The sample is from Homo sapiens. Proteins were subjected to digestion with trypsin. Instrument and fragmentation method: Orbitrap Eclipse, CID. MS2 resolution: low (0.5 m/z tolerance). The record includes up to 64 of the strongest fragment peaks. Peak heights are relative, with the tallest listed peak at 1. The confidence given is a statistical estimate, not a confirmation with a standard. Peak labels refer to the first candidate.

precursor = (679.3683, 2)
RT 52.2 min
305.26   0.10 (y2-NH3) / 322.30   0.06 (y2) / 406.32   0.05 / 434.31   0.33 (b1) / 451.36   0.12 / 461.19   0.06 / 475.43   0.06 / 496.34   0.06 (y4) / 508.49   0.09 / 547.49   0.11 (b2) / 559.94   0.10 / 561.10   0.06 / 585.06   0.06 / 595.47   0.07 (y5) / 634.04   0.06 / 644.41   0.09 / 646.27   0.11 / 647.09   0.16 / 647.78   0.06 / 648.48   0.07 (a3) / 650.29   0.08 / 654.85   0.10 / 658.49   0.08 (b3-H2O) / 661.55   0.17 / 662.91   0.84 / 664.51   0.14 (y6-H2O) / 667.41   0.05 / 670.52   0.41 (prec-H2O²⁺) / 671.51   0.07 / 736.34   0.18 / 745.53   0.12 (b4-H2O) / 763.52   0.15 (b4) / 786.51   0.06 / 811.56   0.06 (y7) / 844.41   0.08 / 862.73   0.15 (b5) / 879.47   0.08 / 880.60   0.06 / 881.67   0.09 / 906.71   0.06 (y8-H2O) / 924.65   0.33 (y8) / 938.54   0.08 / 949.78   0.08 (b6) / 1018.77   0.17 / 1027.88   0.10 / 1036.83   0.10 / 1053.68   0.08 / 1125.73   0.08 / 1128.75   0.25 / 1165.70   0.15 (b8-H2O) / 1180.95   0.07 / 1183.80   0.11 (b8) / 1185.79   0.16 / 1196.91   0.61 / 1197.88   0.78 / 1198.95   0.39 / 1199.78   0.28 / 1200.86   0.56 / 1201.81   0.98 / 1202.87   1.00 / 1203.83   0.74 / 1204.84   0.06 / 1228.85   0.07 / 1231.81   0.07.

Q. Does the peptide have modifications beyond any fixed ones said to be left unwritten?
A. Modified: yes (a TMTpro tag on the N-terminus).

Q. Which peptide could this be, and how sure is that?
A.
1) [TMTpro]-ELESVSSFR (prob. 99%)

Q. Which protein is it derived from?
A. Phosphatidylinositol-3,5-bisphosphate 3-phosphatase MTMR3 (MTMR3, Q13615), residues 205 to 213.

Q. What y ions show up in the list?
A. y2, y4, y5, y7 and y8.

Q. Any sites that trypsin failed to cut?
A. Missed sites: 0.